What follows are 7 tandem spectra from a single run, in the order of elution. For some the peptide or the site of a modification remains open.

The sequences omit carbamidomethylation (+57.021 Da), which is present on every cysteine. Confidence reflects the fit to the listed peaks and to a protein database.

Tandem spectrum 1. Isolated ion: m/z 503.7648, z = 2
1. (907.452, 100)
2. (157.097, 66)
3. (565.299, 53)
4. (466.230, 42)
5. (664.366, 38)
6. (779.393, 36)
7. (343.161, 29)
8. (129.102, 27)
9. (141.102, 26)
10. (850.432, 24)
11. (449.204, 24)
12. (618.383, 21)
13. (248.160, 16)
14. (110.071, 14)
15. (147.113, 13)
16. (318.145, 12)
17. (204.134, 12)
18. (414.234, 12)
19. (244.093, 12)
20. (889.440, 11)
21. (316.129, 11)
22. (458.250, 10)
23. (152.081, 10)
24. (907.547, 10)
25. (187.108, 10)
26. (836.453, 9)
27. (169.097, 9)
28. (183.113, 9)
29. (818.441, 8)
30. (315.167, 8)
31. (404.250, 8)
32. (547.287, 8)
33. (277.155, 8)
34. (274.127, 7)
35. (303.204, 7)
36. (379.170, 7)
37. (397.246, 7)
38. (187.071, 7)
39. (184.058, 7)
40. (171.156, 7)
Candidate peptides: {"VGADVVW[Dioxidation]TK": "90%"}
Chemical formula: C45H71N11O15
Calculated monoisotopic mass: 1005.5131 Da
Mass error: +1.9 ppm
Species: Flavobacterium johnsoniae
Neutral mass: 1005.515 Da
Marked peaks: y1 (147.113) | y2 (248.160) | y3 (466.230) | y4 (565.299) | y5 (664.366) | y6 (779.393) | y7 (850.432) | y8 (907.452) | b2 (157.097) | b4 (343.161) | y3-NH3 (449.204) | y4-H2O (547.287) | y8-H2O (889.440) | a2 (129.102) | a4 (315.167) | internal-AD (187.071) | internal-GAD (244.093) | internal-VW[Dioxidation] (318.145)

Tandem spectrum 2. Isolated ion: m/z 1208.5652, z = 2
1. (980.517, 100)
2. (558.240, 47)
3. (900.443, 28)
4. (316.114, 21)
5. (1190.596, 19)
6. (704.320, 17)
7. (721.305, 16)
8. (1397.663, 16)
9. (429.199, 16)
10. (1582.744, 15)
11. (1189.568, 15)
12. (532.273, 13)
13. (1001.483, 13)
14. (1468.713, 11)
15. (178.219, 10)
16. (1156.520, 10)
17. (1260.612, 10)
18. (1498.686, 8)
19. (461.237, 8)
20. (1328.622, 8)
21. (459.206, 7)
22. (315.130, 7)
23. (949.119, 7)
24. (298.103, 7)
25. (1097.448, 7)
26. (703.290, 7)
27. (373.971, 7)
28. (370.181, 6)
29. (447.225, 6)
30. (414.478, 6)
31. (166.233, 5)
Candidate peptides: {"[Acetyl]-ASDIEYINAHATSTPVGDANEAK": "85%", "anything else": "15%"}
Chemical formula: C102H158N28O40
Calculated monoisotopic mass: 2415.1190 Da
Mass error: -1.3 ppm
Species: Flavobacterium johnsoniae
Neutral mass: 2415.116 Da
Marked peaks: y4 (461.237) | y5 (532.273) | y7 (704.320) | y9 (900.443) | y10 (1001.483) | y12 (1189.568) | y13 (1260.612) | y14 (1397.663) | y15 (1468.713) | y16 (1582.744) | b3 (316.114) | b4 (429.199) | b5 (558.240) | b6 (721.305) | b10 (1156.520) | b12 (1328.622) | b3-H2O (298.103) | b6-H2O (703.290) | b14-H2O (1498.686) | internal-ANE (315.130)

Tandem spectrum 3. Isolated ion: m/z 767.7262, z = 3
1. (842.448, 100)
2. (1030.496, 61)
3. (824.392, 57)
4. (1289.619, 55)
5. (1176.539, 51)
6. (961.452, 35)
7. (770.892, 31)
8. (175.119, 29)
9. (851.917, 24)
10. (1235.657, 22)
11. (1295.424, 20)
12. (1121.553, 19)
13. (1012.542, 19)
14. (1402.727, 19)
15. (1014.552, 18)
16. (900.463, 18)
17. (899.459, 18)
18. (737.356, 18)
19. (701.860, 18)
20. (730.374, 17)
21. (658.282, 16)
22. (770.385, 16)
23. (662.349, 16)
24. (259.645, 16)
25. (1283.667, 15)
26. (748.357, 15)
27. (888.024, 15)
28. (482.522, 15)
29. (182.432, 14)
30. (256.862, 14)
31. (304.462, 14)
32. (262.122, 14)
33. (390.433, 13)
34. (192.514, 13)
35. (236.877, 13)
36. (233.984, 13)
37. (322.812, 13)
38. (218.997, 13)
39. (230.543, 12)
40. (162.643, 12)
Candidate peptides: {"LKDELYHIISQHSGQSFE[Methyl]R": "85%", "anything else": "15%"}
Chemical formula: C102H157N29O32
Calculated monoisotopic mass: 2300.1549 Da
Mass error: +0.8 ppm
Species: Flavobacterium johnsoniae
Neutral mass: 2300.157 Da
Marked peaks: y1 (175.119) | y6 (737.356) | y7 (824.392) | y8 (961.452) | y10 (1176.539) | y11 (1289.619) | y12 (1402.727) | y12(2+) (701.860) | y13(2+) (770.385) | y14(2+) (851.917) | y17(2+) (1030.496) | b7 (899.459) | b8 (1012.542) | b11-NH3(2+) (662.349) | b7 13C (900.463)

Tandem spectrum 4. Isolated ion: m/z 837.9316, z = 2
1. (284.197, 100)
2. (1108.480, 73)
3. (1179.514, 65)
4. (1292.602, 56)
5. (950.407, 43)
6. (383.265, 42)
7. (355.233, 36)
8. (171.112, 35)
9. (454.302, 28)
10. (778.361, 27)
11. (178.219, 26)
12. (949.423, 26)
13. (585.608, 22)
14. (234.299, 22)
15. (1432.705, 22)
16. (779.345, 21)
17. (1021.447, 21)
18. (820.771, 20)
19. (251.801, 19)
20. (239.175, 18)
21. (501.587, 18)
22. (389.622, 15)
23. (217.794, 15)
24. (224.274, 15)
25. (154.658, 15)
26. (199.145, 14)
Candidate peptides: {"GILVLASAGN[Deamidated]EGNTTEK": "65%", "GILVLASAGNEGN[Deamidated]TTEK": "30%"}
Species: Flavobacterium johnsoniae
Neutral mass: 1673.849 Da
Marked peaks, assuming the first: y7 (778.361) | y9 (950.407) | y10 (1021.447) | y11 (1108.480) | y12 (1179.514) | y13 (1292.602) | b2 (171.112) | b3 (284.197) | b4 (383.265)

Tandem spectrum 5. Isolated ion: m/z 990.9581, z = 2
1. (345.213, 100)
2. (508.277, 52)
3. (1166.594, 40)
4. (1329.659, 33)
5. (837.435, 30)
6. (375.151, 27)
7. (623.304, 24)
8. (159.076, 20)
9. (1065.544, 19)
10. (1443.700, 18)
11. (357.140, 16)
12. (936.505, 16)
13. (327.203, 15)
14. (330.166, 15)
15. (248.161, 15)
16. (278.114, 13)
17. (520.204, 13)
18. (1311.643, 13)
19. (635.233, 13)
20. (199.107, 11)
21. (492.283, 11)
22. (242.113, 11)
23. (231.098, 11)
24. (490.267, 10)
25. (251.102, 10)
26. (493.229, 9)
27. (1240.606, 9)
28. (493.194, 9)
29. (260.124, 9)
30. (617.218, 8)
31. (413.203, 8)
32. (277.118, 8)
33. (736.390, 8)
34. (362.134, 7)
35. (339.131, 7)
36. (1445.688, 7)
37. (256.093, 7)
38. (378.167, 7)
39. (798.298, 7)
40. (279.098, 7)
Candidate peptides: unknown
Neutral mass: 1979.902 Da

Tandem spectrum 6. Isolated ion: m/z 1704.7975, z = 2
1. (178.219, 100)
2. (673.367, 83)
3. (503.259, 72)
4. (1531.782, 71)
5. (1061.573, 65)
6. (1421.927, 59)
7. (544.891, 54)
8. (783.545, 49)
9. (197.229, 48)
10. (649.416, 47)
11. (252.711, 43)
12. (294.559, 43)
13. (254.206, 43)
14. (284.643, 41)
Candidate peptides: {"DNYGCTSYPLNFTITEPEMLTSTVAVNNQK via the M+1 peak": "60%", "anything else": "40%"}
Neutral mass: 3407.580 Da (M+1 peak)
Marked peaks: y4 (503.259) | y6 (673.367) | y10 (1061.573) | y14 (1531.782)

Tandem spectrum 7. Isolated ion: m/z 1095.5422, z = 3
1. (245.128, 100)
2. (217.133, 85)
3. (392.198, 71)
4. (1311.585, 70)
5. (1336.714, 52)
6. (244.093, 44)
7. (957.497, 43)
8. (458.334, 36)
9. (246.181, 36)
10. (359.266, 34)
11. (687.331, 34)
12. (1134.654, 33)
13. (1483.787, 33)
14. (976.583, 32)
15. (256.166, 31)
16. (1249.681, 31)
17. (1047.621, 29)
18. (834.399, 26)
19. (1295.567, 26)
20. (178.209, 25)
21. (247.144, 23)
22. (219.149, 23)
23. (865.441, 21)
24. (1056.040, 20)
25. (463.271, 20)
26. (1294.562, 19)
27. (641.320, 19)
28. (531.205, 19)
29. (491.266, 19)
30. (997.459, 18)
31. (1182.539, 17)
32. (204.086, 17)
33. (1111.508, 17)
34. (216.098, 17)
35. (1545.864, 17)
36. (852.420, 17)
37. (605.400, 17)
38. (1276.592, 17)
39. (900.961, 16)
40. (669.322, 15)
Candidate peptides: {"NESEKVFYNAEPFFVFSN[Deamidated]SAGNSLFVIVK": "90%"}
Chemical formula: C154H222N34O46
Calculated monoisotopic mass: 3283.6077 Da
Mass error: -0.9 ppm
Species: Flavobacterium johnsoniae
Neutral mass: 3283.605 Da
Marked peaks: y2 (246.181) | y3 (359.266) | y4 (458.334) | y5 (605.400) | y9 (976.583) | y10 (1047.621) | y11 (1134.654) | y12 (1249.681) | y13 (1336.714) | y14 (1483.787) | b2 (244.093) | b6 (687.331) | b7 (834.399) | b8 (997.459) | b9 (1111.508) | b10 (1182.539) | b11 (1311.585) | b6-H2O (669.322) | b11-NH3 (1294.562) | a2 (216.098) | internal-PF-CO (217.133) | internal-VF-CO (219.149) | internal-PF (245.128) | internal-VF (247.144) | internal-PFF (392.198) | internal-PFFV (491.266) | b11-NH3 13C (1295.567)

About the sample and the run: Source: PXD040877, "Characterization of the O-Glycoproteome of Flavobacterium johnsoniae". Taxon: Flavobacterium johnsoniae UW101. Experimental condition: strain: UW101; extract: SDS-PAGE gel bands, trypsin digest. The digest was prepared with trypsin. The instrument was Orbitrap Fusion Lumos.